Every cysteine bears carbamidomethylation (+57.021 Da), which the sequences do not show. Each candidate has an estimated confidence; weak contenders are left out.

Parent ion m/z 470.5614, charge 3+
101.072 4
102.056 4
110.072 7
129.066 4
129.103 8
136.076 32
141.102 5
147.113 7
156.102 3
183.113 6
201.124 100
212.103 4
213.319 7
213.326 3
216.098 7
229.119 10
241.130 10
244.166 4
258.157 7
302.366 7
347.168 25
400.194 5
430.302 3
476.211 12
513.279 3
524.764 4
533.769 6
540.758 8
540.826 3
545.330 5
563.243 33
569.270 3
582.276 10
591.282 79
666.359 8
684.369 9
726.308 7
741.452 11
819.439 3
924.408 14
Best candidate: DLTRPTYSQ[Deamidated]GRD
Match probability: 0.99
Modified residues: deamidation on Q9; Error: +2.9 ppm; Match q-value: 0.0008; Protein match: Protein HflK (hflK, A0A378K252); Residues: 369-380; Taxon: Legionella pneumophila; Order not fixed by the main ion series: D1-L2, P5-T6, G10-D12
Explained peaks:
136.076,immonium Y
201.124,a2
229.119,b2
258.157,int. TR
347.168,y3
476.211,y4
540.758,y9^2
563.243,y5
582.276,y10-H2O^2
591.282,y10^2
666.359,b6-H2O
684.369,b6
726.308,y6
924.408,y8

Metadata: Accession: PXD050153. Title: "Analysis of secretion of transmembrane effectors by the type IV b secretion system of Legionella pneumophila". This sample is of Legionella pneumophila origin. Proteolytic enzyme: trypsin. For these measurements the instrument was Q Exactive and fragmentation was done by HCD.